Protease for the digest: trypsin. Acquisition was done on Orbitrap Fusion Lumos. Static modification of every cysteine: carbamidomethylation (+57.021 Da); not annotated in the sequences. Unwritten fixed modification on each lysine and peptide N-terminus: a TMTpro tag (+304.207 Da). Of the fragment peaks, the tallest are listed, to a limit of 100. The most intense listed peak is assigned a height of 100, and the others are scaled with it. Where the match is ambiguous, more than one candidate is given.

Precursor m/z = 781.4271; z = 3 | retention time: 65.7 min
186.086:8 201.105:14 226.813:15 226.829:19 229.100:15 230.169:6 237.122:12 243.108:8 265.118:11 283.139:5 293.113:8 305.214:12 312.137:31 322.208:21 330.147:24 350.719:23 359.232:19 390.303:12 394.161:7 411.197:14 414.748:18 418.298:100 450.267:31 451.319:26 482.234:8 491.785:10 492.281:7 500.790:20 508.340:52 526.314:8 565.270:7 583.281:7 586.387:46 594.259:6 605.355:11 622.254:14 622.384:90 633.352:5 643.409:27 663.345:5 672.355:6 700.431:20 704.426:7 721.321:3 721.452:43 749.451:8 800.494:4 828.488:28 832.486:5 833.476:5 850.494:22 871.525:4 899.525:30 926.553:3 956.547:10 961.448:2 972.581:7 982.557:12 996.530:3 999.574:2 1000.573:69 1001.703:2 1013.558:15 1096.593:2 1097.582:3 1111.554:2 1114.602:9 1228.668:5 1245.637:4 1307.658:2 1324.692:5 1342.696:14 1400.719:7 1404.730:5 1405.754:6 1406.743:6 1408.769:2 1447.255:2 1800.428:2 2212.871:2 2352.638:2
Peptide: LPAGGQATPMTYEVNGK
ID confidence: 99%
Lower-ranked matches: n/a
Modified residues: only the fixed ones | Chemical formula: C91[13C]14H170N22[15N]4O31S | Calculated monoisotopic mass: 2341.2597 Da | Precursor error: -0.1 ppm | Cleavages seen: 15 of 16 | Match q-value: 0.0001 | Precursor neutral mass: 2341.259 Da | Order taken from the database: P2-A3
Annotation: 451.319: y1 | 508.340: y2 | 622.384: y3 | 721.452: y4 | 850.494: y5 | 1013.558: y6 | 1114.602: y7 | 1245.637: y8 | 1342.696: y9 | 418.298: b1 | 586.387: b3 | 643.409: b4 | 700.431: b5 | 828.488: b6 | 899.525: b7 | 1000.573: b8 | 1228.668: b10 | 605.355: y3-NH3 | 704.426: y4-NH3 | 832.486: y5-H2O | 996.530: y6-NH3 | 1096.593: y7-H2O | 1097.582: y7-NH3 | 1324.692: y9-H2O | 663.345: y9-NH3++ | 982.557: b8-H2O | 390.303: a1 | 800.494: a6 | 871.525: a7 | 972.581: a8 | 186.086: internal-GQ | 201.105: internal-PM-CO | 229.100: internal-PM | 237.122: internal-TY-CO | 243.108: internal-GGQ | 265.118: internal-TY | 283.139: internal-PAGG | 293.113: internal-YE | 312.137: internal-TPM-H2O | 330.147: internal-TPM | 394.161: internal-TYE | 411.197: internal-PAGGQ | 482.234: internal-PAGGQA | 622.254: internal-PMTYE | 721.321: internal-PMTYEV | 305.214: tag ion